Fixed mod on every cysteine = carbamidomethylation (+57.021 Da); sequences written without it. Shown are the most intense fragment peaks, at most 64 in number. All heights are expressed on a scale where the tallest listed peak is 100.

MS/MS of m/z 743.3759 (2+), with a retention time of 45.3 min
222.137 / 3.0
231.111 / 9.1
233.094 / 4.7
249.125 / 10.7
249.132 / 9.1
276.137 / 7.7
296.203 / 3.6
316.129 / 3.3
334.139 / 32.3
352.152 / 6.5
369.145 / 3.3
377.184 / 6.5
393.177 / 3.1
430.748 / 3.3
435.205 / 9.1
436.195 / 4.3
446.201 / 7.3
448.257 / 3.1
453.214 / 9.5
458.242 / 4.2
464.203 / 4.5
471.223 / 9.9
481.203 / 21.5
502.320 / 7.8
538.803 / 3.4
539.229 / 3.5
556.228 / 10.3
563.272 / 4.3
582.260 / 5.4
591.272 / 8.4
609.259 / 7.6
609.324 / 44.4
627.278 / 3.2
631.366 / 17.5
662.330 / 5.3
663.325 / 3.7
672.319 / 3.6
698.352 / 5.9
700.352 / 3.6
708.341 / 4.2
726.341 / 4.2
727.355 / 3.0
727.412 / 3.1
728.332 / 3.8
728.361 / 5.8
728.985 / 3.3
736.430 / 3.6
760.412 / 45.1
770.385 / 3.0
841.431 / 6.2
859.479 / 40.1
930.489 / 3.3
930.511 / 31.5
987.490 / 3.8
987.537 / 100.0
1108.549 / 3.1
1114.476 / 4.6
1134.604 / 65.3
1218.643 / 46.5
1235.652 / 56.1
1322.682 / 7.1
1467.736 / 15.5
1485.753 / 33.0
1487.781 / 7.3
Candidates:
1. YSTFGAVEEEILK: confident
Precursor error: -1.8 ppm; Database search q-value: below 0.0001; From protein: Alanine dehydrogenase (CCNA_03689, A0A0H3CC84); Position in protein: 219-231; Stretches of unproven order: E10-K13
What each peak is:
internal TF-H2O: 231.111
b2-H2O: 233.094
internal TF: 249.125
internal FGA: 276.137
b3-H2O: 334.139
b3: 352.152
internal TFGA: 377.184
internal STFG: 393.177
b4-H2O: 481.203
y4: 502.320
b6-H2O: 609.259
y11-H2O++: 609.324
b6: 627.278
y5: 631.366
a7: 698.352
b7-H2O: 708.341
b7: 726.341
y6: 760.412
y7: 859.479
y8: 930.511
y9: 987.537
y10: 1134.604
y11: 1235.652
y12: 1322.682
precursor: 1485.753

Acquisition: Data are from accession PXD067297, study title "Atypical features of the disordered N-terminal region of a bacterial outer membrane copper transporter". The sample is from Caulobacter vibrioides NA1000. Experimental condition: strain: NA1000; medium: PYE. Peptides were generated by digestion with trypsin. Note that the instrument was timsTOF Pro.